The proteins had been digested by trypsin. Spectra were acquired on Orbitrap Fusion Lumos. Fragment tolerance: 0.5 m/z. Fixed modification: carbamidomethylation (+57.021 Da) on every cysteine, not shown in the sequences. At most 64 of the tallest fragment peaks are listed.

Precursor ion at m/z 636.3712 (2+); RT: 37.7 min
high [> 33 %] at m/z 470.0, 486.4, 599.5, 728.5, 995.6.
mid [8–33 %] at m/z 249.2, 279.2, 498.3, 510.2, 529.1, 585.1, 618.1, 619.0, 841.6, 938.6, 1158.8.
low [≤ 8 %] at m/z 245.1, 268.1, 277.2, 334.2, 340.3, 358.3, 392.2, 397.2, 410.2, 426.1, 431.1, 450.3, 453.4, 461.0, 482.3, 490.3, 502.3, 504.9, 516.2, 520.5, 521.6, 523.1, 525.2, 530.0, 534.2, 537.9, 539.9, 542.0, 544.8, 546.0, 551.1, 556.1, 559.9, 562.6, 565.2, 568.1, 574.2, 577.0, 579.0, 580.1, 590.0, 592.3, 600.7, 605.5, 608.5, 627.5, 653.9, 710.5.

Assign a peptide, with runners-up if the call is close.
LYGPLELPLTR 0.99

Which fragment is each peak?
249.2 = a2; 277.2 = b2; 334.2 = b3; 470.0 = y8++; 486.4 = y4; 498.3 = y9++; 599.5 = y5; 600.7 = y5 isotope; 627.5 = precursor-H2O++; 710.5 = y6-H2O; 728.5 = y6; 841.6 = y7; 938.6 = y8; 995.6 = y9; 1158.8 = y10

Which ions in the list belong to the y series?
y4, y5, y6, y7, y8, y9 and y10.

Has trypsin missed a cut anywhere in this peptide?
Missed sites: 0.